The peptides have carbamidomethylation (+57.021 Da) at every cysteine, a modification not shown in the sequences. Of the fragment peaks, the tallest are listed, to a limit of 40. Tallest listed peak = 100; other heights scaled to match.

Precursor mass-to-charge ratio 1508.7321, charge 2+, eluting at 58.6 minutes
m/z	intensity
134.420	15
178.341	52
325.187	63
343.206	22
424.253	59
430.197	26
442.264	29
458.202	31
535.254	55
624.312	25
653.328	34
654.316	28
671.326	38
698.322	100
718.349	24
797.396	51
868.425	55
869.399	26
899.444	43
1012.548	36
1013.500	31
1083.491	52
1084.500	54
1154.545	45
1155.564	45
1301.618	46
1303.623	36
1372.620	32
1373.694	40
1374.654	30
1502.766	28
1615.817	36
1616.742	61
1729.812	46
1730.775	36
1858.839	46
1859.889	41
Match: AGLTVNDIDIFEINEAFASQAVYCVEK
Match probability: 90%
Modified residues: only the fixed ones; Monoisotopic mass: 3015.4536 Da; Precursor error: -1.3 ppm; Observed mass: 3015.450 Da; Stretches of unproven order: A1-V5, N6-D7, I8-D9, F11-A16, A18-Q20, C24-K27
Peak identities:
134.420	15	unassigned
178.341	52	unassigned
325.187	63	b4-H2O
343.206	22	unassigned
424.253	59	b5-H2O
430.197	26	unassigned
442.264	29	b5
458.202	31	unassigned
535.254	55	y4
624.312	25	unassigned
653.328	34	b7-H2O
654.316	28	b7-NH3
671.326	38	b7
698.322	100	y5
718.349	24	unassigned
797.396	51	y6
868.425	55	y7
869.399	26	unassigned
899.444	43	b9
1012.548	36	b10
1013.500	31	unassigned
1083.491	52	unassigned
1084.500	54	unassigned
1154.545	45	y10
1155.564	45	unassigned
1301.618	46	y11
1303.623	36	unassigned
1372.620	32	unassigned
1373.694	40	unassigned
1374.654	30	unassigned
1502.766	28	unassigned
1615.817	36	unassigned
1616.742	61	unassigned
1729.812	46	unassigned
1730.775	36	unassigned
1858.839	46	unassigned
1859.889	41	unassigned

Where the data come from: The sample originates from Mus musculus. Experimental condition: material: liver; extract: carbamyl-lysine peptide immunoenrichment. The enzyme used for digestion was trypsin. Instrument: Orbitrap Fusion Lumos (fragmentation by HCD).